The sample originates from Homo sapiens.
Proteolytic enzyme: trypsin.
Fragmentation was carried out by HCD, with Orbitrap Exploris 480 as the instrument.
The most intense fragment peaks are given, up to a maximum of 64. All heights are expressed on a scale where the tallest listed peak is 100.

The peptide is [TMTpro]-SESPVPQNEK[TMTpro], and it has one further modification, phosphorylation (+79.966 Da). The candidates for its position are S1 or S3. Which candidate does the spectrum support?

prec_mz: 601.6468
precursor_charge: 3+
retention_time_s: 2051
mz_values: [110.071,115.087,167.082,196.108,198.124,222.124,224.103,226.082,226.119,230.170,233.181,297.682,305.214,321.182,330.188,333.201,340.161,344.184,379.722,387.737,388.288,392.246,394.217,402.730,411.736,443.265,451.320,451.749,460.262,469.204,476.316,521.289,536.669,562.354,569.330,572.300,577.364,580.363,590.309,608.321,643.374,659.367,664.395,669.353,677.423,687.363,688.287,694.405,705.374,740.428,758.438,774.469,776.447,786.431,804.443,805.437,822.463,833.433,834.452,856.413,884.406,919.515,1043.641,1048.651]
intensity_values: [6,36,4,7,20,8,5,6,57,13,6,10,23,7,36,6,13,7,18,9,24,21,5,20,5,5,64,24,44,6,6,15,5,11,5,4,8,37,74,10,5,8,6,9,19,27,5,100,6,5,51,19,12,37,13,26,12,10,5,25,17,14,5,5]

The modification resides on S3; written in full, [TMTpro]-SES[Phospho]PVPQNEK[TMTpro]. The signal assigned to b(1) at 392.246 and b(2) at 521.289 is compatible with S3 and not with S1.

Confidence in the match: confident
Fragment assignments: 451.320: y(1); 580.363: y(2); 694.405: y(3); 822.463: y(4); 411.736: y(4)²⁺; 919.515: y(5); 460.262: y(5)²⁺; 392.246: b(1); 521.289: b(2); 688.287: b(3); 884.406: b(5); 562.354: y(2)-H2O; 805.437: y(4)-NH3; 402.730: y(4)-H2O²⁺; 451.749: y(5)-NH3²⁺; 590.309: b(3)-H3PO4; 687.363: b(4)-H3PO4; 786.431: b(5)-H3PO4; 856.413: a(5); 198.124: internal PQ-CO; 226.119: internal PQ; 340.161: internal PQN; 469.204: internal PQNE; 305.214: intact tag